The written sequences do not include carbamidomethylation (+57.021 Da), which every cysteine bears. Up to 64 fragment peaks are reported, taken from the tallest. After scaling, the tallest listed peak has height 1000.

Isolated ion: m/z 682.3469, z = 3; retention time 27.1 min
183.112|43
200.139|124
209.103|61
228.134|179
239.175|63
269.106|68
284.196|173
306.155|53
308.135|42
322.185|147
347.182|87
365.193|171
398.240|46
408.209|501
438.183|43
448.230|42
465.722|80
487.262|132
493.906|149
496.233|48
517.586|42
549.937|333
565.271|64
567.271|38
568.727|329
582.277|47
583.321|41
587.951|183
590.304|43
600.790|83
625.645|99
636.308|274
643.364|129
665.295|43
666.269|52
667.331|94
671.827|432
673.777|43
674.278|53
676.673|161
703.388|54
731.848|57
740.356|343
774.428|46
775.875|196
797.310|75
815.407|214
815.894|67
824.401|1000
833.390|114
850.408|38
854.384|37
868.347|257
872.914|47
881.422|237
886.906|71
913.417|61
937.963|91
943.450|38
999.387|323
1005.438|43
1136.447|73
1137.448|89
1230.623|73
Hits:
#1 GLLNPAHAAAAGAN[Deamidated]GDRPQSR	very strong, 99%
Modifications: deamidation on N14 | Formula: C84H137N31O29 | Monoisotopic mass: 2044.0198 Da | Precursor error: -0.5 ppm | Cleavages seen: 13 of 20 | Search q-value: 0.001 | Source protein: Uncharacterized protein (CTHT_0013260, G0S1E0) | Protein positions: 124-144 | Protein's organism: Chaetomium thermophilum
Peak annotations:
183.112|43 [?]
200.139|124 [internal LN-CO]
209.103|61 [internal AH]
228.134|179 [internal LN]
239.175|63 [?]
269.106|68 [?]
284.196|173 [b3]
306.155|53 [internal PAH]
308.135|42 [?]
322.185|147 [y5(2+)]
347.182|87 [?]
365.193|171 [?]
398.240|46 [b4]
408.209|501 [y7(2+)]
438.183|43 [?]
448.230|42 [internal PAHAA]
465.722|80 [y8(2+)]
487.262|132 [y4]
493.906|149 [?]
496.233|48 [?]
517.586|42 [?]
549.937|333 [?]
565.271|64 [y11(2+)]
567.271|38 [?]
568.727|329 [?]
582.277|47 [?]
583.321|41 [?]
587.951|183 [y18(3+)]
590.304|43 [?]
600.790|83 [y12(2+)]
625.645|99 [y19(3+)]
636.308|274 [y13(2+)]
643.364|129 [y5]
665.295|43 [?]
666.269|52 [?]
667.331|94 [?]
671.827|432 [y14(2+)]
673.777|43 [?]
674.278|53 [?]
676.673|161 [precursor-NH3(3+)]
703.388|54 [b7]
731.848|57 [y15-NH3(2+)]
740.356|343 [y15(2+)]
774.428|46 [b8]
775.875|196 [y16(2+)]
797.310|75 [?]
815.407|214 [y7]
815.894|67 [y17-NH3(2+)]
824.401|1000 [y17(2+)]
833.390|114 [?]
850.408|38 [?]
854.384|37 [?]
868.347|257 [?]
872.914|47 [y18-NH3(2+)]
881.422|237 [y18(2+)]
886.906|71 [?]
913.417|61 [y8-NH3]
937.963|91 [y19(2+)]
943.450|38 [?]
999.387|323 [?]
1005.438|43 [?]
1136.447|73 [?]
1137.448|89 [?]
1230.623|73 [b14]

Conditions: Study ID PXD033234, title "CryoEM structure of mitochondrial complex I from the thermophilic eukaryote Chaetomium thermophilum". Sample species: Thermochaetoides thermophila. Mitochondrial complex I was purified from the thermophilic fungus Chaetomium thermophilum for a cryo-EM structure study. A single proteomic run checks the protein composition of the purified complex. Recorded for this sample: material: purified mitochondrial complex I. Proteolysis was carried out with trypsin. Instrument: Orbitrap Fusion Lumos; fragmentation: HCD.